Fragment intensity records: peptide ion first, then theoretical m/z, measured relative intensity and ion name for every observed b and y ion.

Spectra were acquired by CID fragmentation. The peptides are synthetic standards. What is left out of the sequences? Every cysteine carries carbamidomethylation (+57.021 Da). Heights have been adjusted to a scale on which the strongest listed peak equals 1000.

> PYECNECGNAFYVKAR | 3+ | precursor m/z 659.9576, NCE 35
246.156/50(y2) 261.123/90(b2) 318.695/60(y5²⁺) 374.251/100(y3) 390.166/80(b3) 392.229/80(y6²⁺) 427.748/70(y7²⁺) 473.319/210(y4) 484.769/50(y8²⁺) 513.280/80(y9²⁺)
550.197/90(b4) 593.295/250(y10²⁺) 636.383/400(y5) 664.240/20(b5) 714.838/160(y12²⁺) 783.451/280(y6) 793.282/100(b6) 794.853/440(y13²⁺) 854.488/70(y7) 859.375/1000(y14²⁺)
866.858/10(b14²⁺) 902.377/20(b15²⁺) 940.906/370(y15²⁺) 953.313/40(b7) 968.531/30(y8) 1010.334/20(b8) 1025.553/50(y9) 1124.377/40(b9) 1185.583/20(y10) 1195.414/70(b10)
1342.483/20(b11)

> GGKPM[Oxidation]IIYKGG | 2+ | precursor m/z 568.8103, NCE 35
243.145/50(b3) 244.120/10(b5²⁺) 261.156/90(y3) 340.198/20(b4) 357.204/10(b7²⁺) 424.219/180(y4) 438.736/20(b8²⁺) 447.741/120(y8²⁺) 487.233/50(b5) 502.784/80(b9²⁺)
511.789/170(y9²⁺) 531.294/190(b10²⁺) 537.303/1000(y5) 540.299/60(y10²⁺) 600.317/110(b6) 650.387/100(y6) 713.401/470(b7) 797.423/20(y7) 876.465/650(b8) 894.475/750(y8)
1004.560/50(b9)

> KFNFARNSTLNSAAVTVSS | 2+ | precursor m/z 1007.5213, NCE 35
292.150/10(y3) 393.198/10(y4) 563.304/20(y6) 590.317/10(b10²⁺) 608.319/30(b5) 634.341/20(y7) 647.339/30(b11²⁺) 690.855/30(b12²⁺) 703.865/30(y14²⁺) 721.373/20(y8)
726.373/90(b13²⁺) 739.384/60(y15²⁺) 761.892/170(b14²⁺) 764.420/50(b6) 811.426/630(b15²⁺) 812.918/110(y16²⁺) 835.416/50(y9) 861.950/280(b16²⁺) 869.940/20(y17²⁺) 878.463/60(b7)
911.484/650(b17²⁺) 943.474/80(y18²⁺) 948.500/40(y10) 955.000/1000(b18²⁺) 965.495/40(b8) 1049.547/10(y11) 1066.543/30(b9) 1136.579/10(y12) 1179.627/150(b10) 1250.622/30(y13)
1293.670/90(b11) 1380.702/40(b12) 1406.723/30(y14) 1451.739/70(b13) 1477.760/30(y15) 1522.776/50(b14) 1621.844/80(b15) 1624.829/10(y16)

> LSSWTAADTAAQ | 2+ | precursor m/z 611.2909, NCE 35
201.123/20(b2) 218.114/80(y2) 288.155/20(b3) 289.151/50(y3) 390.198/190(y4) 474.235/100(b4) 505.225/1000(y5) 575.282/180(b5) 576.262/530(y6) 646.320/340(b6)
647.299/320(y7) 717.357/890(b7) 748.347/240(y8) 832.384/310(b8) 933.431/90(b9) 934.427/60(y9) 1004.468/130(b10) 1075.505/330(b11)

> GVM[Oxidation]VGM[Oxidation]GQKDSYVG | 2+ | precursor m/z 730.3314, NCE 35
304.133/20(b3) 338.171/10(y3) 403.201/40(b4) 427.206/10(y8²⁺) 518.234/30(b10²⁺) 540.230/40(y5) 561.750/40(b11²⁺) 578.769/10(y11²⁺) 607.258/30(b6) 643.281/600(b12²⁺)
652.286/60(y12²⁺) 664.279/40(b7) 668.325/40(y6) 692.815/1000(b13²⁺) 701.821/40(y13²⁺) 792.338/40(b8) 853.405/10(y8) 920.433/40(b9) 1000.440/20(y9) 1035.460/20(b10)
1057.462/50(y10) 1122.492/40(b11) 1156.530/30(y11) 1285.555/60(b12)

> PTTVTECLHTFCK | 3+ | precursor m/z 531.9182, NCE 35
199.108/100(b2) 300.155/20(b3) 307.143/20(y2) 346.663/20(y5²⁺) 399.224/40(b4) 403.205/30(y6²⁺) 454.212/90(y3) 483.220/100(y7²⁺) 500.271/90(b5) 520.247/990(b9²⁺)
547.742/30(y8²⁺) 555.260/100(y4) 570.771/20(b10²⁺) 598.265/340(y9²⁺) 629.314/30(b6) 644.306/40(b11²⁺) 647.800/200(y10²⁺) 692.318/260(y5) 698.323/1000(y11²⁺) 724.321/40(b12²⁺)
748.847/450(y12²⁺) 789.345/40(b7) 805.403/20(y6) 965.433/60(y7) 1094.476/10(y8) 1195.523/30(y9)

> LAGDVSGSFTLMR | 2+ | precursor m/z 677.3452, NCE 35
242.150/10(b3) 306.159/50(y2) 357.177/100(b4) 419.243/70(y3) 456.245/190(b5) 499.260/20(y9²⁺) 520.291/100(y4) 543.277/70(b6) 585.285/80(y11²⁺) 600.299/20(b7)
620.803/50(y12²⁺) 667.360/100(y5) 687.331/20(b8) 754.392/100(y6) 811.413/420(y7) 834.399/30(b9) 898.445/1000(y8) 935.447/20(b10) 997.514/210(y9) 1048.531/30(b11)
1112.541/30(y10) 1169.562/190(y11) 1179.571/30(b12) 1240.599/10(y12)

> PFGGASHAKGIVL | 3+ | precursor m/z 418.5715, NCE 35
132.102/179(y1) 231.170/103(y2) 245.128/179(b2) 302.150/26(b3) 327.653/154(b7²⁺) 363.172/51(b8²⁺) 369.237/154(y7²⁺) 401.276/77(y4) 412.753/51(y8²⁺) 427.219/51(b9²⁺)
430.208/26(b5) 455.730/77(b10²⁺) 476.782/128(y10²⁺) 505.293/667(y11²⁺) 512.272/564(b11²⁺) 517.241/51(b6) 529.371/77(y5) 561.806/1000(b12²⁺) 578.827/461(y12²⁺) 600.408/128(y6)
725.337/26(b8)

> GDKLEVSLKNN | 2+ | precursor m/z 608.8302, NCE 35
247.104/190(y2) 301.151/143(b3) 337.695/286(y6²⁺) 375.199/238(y3) 414.235/476(b4) 458.759/95(y8²⁺) 485.782/190(b9²⁺) 488.283/286(y4) 522.806/571(y9²⁺) 542.803/952(b10²⁺)
543.277/1000(b5) 575.315/810(y5) 580.320/333(y10²⁺) 642.346/619(b6) 674.383/762(y6) 729.378/190(b7) 803.426/714(y7) 842.462/381(b8) 916.510/428(y8) 970.557/428(b9)
1084.600/143(b10)

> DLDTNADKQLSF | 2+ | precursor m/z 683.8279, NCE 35
229.118/10(b2) 253.118/190(y2) 344.145/20(b3) 366.202/30(y3) 445.193/30(b4) 461.735/20(y8²⁺) 494.261/30(y4) 501.230/40(b9²⁺) 512.259/20(y9²⁺) 557.772/190(b10²⁺)
559.236/30(b5) 569.772/30(y10²⁺) 601.288/1000(b11²⁺) 622.356/50(y5) 626.314/30(y11²⁺) 630.273/70(b6) 737.383/70(y6) 745.300/40(b7) 808.420/60(y7) 873.395/60(b8)
922.463/50(y8) 1001.453/140(b9) 1023.511/30(y9) 1114.537/540(b10) 1138.537/30(y10) 1201.570/80(b11)